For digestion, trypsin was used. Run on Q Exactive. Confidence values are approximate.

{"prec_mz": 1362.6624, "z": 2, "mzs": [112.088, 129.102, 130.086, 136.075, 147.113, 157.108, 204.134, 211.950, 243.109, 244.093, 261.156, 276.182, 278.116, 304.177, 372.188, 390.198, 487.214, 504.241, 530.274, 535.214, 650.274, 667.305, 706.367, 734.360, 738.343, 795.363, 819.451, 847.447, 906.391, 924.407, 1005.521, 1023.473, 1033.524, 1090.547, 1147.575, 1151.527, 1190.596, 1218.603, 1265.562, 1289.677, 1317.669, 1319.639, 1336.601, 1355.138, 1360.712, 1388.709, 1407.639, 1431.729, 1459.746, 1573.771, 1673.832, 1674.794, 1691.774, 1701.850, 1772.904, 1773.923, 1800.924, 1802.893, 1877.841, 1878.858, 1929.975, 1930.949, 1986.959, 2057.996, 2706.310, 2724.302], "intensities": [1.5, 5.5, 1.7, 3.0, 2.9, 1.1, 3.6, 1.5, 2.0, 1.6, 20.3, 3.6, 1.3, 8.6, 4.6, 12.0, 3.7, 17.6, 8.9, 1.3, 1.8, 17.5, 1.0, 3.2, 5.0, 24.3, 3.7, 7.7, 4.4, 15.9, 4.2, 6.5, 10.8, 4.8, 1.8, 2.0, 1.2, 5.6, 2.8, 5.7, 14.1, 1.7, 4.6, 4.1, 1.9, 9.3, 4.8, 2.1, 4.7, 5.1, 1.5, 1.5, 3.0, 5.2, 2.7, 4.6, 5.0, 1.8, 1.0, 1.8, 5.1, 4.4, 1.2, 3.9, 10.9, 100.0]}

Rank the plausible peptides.
RFPEGFLWGGAVAANQVEGAYNEGGK [high]

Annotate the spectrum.
y1 = 147.113; y2 = 204.134; y3 = 261.156; y4 = 390.198; y5 = 504.241; y6 = 667.305; y7 = 738.343; y8 = 795.363; y9 = 924.407; y10 = 1023.473; y11 = 1151.527; y12 = 1265.562; y13 = 1336.601; y14 = 1407.639; y18 = 1691.774; b2 = 304.177; b4 = 530.274; b6 = 734.360; b7 = 847.447; b8 = 1033.524; b9 = 1090.547; b10 = 1147.575; b11 = 1218.603; b12 = 1317.669; b13 = 1388.709; b14 = 1459.746; b15 = 1573.771; b16 = 1701.850; b17 = 1800.924; b18 = 1929.975; b19 = 1986.959; b20 = 2057.996; y1-H2O = 129.102; y1-NH3 = 130.086; y4-H2O = 372.188; y5-NH3 = 487.214; y6-NH3 = 650.274; y9-H2O = 906.391; a2 = 276.182; a6 = 706.367; a7 = 819.451; a12 = 1289.677; a13 = 1360.712; precursor = 2724.302; NQ internal = 243.109; NE internal = 244.093; immonium R-NH3 = 112.088; immonium Y = 136.075

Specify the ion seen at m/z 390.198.
The signal at m/z 390.198 is annotated y4: the last 4 residues (EGGK), charge 1+.

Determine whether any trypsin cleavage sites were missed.
Yes, 1; the enzyme did not cut after R1.

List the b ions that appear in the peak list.
b2, b4, b6, b7, b8, b9, b10, b11, b12, b13, b14, b15, b16, b17, b18, b19 and b20.